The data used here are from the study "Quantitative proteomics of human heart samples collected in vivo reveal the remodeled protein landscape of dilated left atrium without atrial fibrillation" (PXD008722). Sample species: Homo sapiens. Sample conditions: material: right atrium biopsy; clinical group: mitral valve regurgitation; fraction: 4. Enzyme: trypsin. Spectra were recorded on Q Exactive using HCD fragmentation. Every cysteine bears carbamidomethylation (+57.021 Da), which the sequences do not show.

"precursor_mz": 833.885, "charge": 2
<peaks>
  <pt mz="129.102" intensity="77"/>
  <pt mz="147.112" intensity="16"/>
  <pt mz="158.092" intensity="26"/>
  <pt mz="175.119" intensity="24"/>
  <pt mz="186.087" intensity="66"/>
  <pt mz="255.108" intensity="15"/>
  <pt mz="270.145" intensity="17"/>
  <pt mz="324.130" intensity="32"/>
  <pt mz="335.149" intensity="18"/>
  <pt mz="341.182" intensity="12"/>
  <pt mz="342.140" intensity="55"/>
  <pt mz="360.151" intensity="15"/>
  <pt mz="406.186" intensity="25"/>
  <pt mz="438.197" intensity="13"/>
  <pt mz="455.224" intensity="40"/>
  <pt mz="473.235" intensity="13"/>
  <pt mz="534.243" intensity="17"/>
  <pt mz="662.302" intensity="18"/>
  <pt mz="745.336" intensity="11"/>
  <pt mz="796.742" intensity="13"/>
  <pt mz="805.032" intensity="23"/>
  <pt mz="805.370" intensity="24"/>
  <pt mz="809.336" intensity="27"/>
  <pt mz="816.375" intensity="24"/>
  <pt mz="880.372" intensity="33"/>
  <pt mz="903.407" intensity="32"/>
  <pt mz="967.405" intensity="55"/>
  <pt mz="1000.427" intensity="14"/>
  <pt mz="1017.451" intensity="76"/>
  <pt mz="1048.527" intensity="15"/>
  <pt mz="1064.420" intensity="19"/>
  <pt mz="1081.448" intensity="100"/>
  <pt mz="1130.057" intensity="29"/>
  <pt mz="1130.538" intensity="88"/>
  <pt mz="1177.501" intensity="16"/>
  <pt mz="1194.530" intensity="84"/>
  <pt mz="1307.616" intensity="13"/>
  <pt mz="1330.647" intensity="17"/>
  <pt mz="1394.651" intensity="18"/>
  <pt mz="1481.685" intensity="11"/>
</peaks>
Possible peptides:
* NASSILNSAM(+15.99)QQACR (near certain)
Modified residues: oxidation on M10; Formula: C64H111N23O25S2; Calculated mass: 1665.7563 Da; Matched intensity: 77%; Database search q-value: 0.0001; Taxon: Homo sapiens; Neutral mass: 1665.755 Da
Matched peaks: 1081.448 (y9), 1130.538 (y10-CH4SO), 1194.530 (y10), 1017.451 (y9-CH4SO), 186.087 (b2), 342.140 (b4-H2O), 967.405 (y8), 455.224 (b5-H2O), 880.372 (y7), 903.407 (y8-CH4SO), 809.336 (y6), 158.092 (a2), 406.186 (y3), 816.375 (y7-CH4SO), 175.119 (y1), 1064.420 (y9-NH3), 662.302 (y5), 1394.651 (y12), 335.149 (y2), 534.243 (y4), 1330.647 (y12-CH4SO), 1177.501 (y10-NH3), 255.108 (b3-H2O), 360.151 (b4), 1307.616 (y11), 473.235 (b5), 745.336 (y6-CH4SO), 1481.685 (y13)